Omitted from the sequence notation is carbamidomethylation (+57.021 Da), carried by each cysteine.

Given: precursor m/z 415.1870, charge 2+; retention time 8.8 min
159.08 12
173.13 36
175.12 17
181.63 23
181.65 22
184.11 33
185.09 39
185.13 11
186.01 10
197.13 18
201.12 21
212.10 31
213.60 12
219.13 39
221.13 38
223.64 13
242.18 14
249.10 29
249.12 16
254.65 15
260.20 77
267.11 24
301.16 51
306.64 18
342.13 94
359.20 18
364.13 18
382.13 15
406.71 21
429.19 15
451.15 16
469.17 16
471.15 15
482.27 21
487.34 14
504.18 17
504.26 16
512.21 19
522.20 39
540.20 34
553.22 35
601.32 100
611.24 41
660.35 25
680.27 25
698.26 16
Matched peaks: 219.13: y2 +SL | 267.11: b2 +EH | 382.13: b3 +D | 469.17: b4 +S | 540.20: b5 +A | 611.24: b6 +A | 698.26: b7 +S | 201.12: y2-H2O | 249.10: b2-H2O | 364.13: b3-H2O | 451.15: b4-H2O | 522.20: b5-H2O | 680.27: b7-H2O | 512.21: a5
Possible sequences:
#1 EHDSAASL | 0.99
Modified residues: none
Formula: C33H52N10O15
Theoretical neutral mass: 828.3614 Da
Precursor mass error: -2.3 ppm
Matched intensity: 28%
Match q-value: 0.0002
From protein: V-type proton ATPase subunit C (VMA5, P31412)
Protein's organism: Saccharomyces cerevisiae
Neutral mass: 828.359 Da
Cleavage: one end was not made by the enzyme

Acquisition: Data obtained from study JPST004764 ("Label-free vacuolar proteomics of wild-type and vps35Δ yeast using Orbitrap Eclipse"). This sample is of Saccharomyces cerevisiae origin. Conditions of this sample: strain: BY4741; material: isolated vacuoles; genotype: wild type; time: stationary phase. The peptides result from digestion with trypsin. Data were collected with HCD fragmentation on Orbitrap Eclipse.